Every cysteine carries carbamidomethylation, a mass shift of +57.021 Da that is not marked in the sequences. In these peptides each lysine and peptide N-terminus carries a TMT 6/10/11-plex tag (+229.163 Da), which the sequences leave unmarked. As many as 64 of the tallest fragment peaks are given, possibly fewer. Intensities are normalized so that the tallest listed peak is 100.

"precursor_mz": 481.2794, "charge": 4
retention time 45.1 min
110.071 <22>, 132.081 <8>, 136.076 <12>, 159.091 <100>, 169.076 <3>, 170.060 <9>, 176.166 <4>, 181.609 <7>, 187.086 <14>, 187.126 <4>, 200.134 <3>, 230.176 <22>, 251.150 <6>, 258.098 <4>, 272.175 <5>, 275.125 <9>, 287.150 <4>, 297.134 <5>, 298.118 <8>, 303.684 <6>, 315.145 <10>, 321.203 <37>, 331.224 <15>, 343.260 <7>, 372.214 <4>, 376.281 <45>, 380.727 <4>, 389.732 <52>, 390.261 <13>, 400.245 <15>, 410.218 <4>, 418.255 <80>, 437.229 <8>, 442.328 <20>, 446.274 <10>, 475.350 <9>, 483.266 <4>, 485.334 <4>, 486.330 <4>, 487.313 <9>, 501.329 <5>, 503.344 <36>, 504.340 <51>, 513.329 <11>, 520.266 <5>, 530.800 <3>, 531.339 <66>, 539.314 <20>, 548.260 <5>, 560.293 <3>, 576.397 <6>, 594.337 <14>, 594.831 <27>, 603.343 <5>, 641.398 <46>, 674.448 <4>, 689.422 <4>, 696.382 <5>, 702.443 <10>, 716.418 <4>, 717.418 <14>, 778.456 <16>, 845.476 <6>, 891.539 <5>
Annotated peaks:
- y1 +K, 376.281
- y2 +Q, 504.340
- y3 +H, 641.398
- y3(2+), 321.203
- y4 +H, 778.456
- y4(2+), 389.732
- y5 +I, 891.539
- y5(2+), 446.274
- y6(2+) +W, 539.314
- y7(2+) +Q, 603.343
- y8(2+) +W, 696.382
- b1 +T, 331.224
- b2 +S, 418.255
- b3 +I, 531.339
- b4 +W, 717.418
- b5 +Q, 845.476
- y2-H2O, 486.330
- y2-NH3, 487.313
- y6-NH3(2+), 530.800
- y7-NH3(2+), 594.831
- b2-H2O, 400.245
- b3-H2O, 513.329
- a2, 390.261
- a3, 503.344
- a4, 689.422
- int IH, 251.150
- int HH, 275.125
- int WQ-CO, 287.150
- int WQ, 315.145
- Imm-H, 110.071
- Imm-W, 159.091
Best candidate: TSIWQWIHHQK
Reliability: very strong
Modified residues: only the fixed ones; Formula: C85[13C]8H138N22[15N]2O20; Error: +8.1 ppm; Matched intensity: 76%; Organism: Escherichia coli; Neutral mass: 1921.088 Da; Order not fixed by the main ion series: none

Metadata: The biological material was derived from Escherichia coli. Digest: trypsin. Instrument: Orbitrap Fusion (fragmentation by HCD).